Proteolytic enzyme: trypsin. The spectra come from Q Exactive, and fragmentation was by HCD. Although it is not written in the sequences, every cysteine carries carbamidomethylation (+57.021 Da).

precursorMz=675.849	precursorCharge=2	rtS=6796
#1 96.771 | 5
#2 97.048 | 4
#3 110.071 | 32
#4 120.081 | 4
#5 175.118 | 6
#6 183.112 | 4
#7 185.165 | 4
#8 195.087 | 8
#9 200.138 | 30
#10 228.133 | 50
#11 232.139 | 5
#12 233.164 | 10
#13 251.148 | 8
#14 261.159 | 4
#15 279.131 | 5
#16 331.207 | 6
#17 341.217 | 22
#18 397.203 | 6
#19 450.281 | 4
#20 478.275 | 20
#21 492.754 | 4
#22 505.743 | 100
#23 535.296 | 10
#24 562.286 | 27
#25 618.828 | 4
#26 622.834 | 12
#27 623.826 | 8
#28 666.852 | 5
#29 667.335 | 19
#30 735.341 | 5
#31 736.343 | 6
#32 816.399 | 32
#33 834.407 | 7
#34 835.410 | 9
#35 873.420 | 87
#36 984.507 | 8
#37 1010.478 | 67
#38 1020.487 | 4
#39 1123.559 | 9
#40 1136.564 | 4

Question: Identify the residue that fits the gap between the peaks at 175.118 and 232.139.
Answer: The two peaks differ by 57.021; this matches glycine (G), residue mass 57.021.

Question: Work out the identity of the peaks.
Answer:
175.118  y1 +R
232.139  y2 +G
331.207  y3 +V
816.399  y7
873.420  y8 +G
1010.478  y9 +H
505.743  y9 2+
1123.559  y10 +L
562.286  y10 2+
618.828  y11 2+ +L
228.133  b2 +NL
341.217  b3 +L
478.275  b4 +H
535.296  b5 +G
1020.487  b9
200.138  a2
450.281  a4
667.335  parent-NH3 2+
195.087  int HG
251.148  int LH
110.071  immonium H

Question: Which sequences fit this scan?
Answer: NLLHGPMQEVGR
Probability: 0.99

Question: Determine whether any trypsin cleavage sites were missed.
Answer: No site was missed.